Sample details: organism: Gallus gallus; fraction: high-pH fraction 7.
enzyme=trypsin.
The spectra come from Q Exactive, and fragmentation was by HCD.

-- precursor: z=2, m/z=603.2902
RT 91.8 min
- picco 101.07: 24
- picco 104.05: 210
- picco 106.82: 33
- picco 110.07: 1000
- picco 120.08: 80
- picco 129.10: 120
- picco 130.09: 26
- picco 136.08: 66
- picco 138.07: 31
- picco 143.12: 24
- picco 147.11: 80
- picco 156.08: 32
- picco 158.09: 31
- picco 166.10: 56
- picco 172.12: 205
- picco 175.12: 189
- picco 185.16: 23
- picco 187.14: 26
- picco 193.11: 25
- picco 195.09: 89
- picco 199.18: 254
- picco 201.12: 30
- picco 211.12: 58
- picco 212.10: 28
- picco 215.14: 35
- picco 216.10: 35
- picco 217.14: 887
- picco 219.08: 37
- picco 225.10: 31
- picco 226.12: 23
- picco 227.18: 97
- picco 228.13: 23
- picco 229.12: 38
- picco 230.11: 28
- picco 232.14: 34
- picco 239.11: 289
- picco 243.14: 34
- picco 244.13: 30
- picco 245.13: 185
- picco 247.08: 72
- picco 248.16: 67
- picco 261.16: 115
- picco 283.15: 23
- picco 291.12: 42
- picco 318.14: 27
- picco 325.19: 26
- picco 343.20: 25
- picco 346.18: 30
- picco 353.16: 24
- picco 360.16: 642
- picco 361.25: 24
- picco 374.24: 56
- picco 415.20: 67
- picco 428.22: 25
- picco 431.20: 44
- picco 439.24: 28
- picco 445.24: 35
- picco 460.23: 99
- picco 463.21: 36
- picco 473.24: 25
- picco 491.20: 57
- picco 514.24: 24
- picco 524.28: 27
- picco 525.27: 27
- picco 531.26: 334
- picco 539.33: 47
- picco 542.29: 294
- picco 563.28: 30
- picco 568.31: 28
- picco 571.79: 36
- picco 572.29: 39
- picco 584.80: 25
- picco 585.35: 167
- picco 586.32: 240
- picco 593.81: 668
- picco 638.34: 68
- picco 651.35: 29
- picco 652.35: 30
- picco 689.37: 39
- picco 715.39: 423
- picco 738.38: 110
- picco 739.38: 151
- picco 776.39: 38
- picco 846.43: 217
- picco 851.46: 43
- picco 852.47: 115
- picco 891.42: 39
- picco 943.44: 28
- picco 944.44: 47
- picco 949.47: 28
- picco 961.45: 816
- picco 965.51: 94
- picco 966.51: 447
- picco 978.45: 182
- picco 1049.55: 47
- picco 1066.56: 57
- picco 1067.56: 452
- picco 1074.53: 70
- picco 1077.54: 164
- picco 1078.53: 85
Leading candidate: MIDMLAANNGR [confident, 99%]
Modified residues: none | Molecular formula: C48H84N16O16S2 | Backbone bonds with an ion: 9 of 10 | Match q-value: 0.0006 | Measured neutral mass: 1204.566 Da | Residues whose order the peaks leave open: L5-A6
Fragment matches:
y1: 175.12
y2: 232.14
y3: 346.18
y4: 460.23
y5: 531.26
y7: 715.39
y8: 846.43
y9: 961.45
y10: 1074.53
b2: 245.13
b3: 360.16
b4: 491.20
y1-NH3: 158.09
y5-NH3: 514.24
y8-NH3^2: 415.20
y9-H2O: 943.44
a2: 217.14
a4: 463.21
internal DMLA: 431.20
internal IDML: 473.24
imm. M: 104.05
Probable second peptide in the scan: LLSDSFPPSNK, 2+, precursor 602.81. Ions: y1 147.11, b2 227.18, y2 261.16, y4 445.24, y5 542.29, y6 689.37, y8 891.42, y9 978.45